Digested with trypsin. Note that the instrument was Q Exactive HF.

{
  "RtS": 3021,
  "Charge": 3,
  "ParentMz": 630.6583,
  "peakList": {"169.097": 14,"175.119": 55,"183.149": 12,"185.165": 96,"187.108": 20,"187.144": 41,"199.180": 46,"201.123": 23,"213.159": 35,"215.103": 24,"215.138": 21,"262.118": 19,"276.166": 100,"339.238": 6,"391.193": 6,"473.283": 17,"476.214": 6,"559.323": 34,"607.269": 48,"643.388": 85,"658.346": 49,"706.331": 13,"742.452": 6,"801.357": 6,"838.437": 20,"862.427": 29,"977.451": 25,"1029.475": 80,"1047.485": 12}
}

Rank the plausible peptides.
1. VDFNVPLKDGVVTDDTR: secure

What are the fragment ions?
175.119 [y(1)] | 187.108 [a(2)] | 201.123 [int VT] | 215.103 [b(2)] | 262.118 [int FN] | 276.166 [y(2)] | 339.238 [int PLK] | 391.193 [y(3)] | 476.214 [b(4)] | 607.269 [y(5)] | 658.346 [y(12)++] | 706.331 [y(6)] | 838.437 [y(15)++] | 862.427 [y(8)] | 977.451 [y(9)]

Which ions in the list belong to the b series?
b2 and b4.

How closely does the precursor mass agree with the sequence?
Calc. m/z 630.6583, error 0.0 ppm.

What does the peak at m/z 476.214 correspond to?
The ion b(4) accounts for m/z 476.214: the first 4 residues (VDFN), charge 1+.

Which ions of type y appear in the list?
y1, y2, y3, y5, y6, y8, y9, y12 and y15.